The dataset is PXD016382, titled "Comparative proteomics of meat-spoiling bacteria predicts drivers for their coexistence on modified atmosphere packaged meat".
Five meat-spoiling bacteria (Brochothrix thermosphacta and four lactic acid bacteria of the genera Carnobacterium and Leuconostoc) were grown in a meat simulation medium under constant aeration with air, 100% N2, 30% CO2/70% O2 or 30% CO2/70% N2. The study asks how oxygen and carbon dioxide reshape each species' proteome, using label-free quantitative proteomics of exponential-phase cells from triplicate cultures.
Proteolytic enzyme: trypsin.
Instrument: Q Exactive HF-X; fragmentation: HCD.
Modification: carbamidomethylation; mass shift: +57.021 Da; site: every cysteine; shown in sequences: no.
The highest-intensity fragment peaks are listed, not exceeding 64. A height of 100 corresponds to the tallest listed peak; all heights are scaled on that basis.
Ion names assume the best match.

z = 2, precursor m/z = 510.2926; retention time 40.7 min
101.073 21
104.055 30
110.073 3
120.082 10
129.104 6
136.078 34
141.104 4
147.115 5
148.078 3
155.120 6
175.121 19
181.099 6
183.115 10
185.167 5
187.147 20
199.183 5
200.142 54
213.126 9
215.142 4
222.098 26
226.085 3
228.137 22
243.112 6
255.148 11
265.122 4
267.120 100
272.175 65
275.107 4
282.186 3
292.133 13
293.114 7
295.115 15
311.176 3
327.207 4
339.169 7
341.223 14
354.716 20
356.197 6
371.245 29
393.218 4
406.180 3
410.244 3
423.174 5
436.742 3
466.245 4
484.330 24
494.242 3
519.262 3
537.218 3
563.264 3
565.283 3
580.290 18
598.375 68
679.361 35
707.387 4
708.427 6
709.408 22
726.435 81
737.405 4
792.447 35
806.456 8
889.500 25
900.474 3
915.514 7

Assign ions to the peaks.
[(175.121, "y1+"), (466.245, "y3+"), (580.290, "y4+"), (679.361, "y5+"), (792.447, "y6+"), (228.137, "b2+"), (341.223, "b3+"), (563.264, "y4-NH3+"), (200.142, "a2+"), (327.207, "int. LVN"), (406.180, "int. NYQ"), (101.073, "immonium Q"), (136.078, "immonium Y")]

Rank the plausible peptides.
NLLVNYQR (firm, 99%)
Apparently also in the isolation window: MYQNLVPR, 2+, precursor 510.78. Ions: y2+ 272.175, b2+ 295.115, y3+ 371.245, b3+ 423.174, y4+ 484.330, b4+ 537.218, y5+ 598.375, y6+ 726.435, y7+ 889.500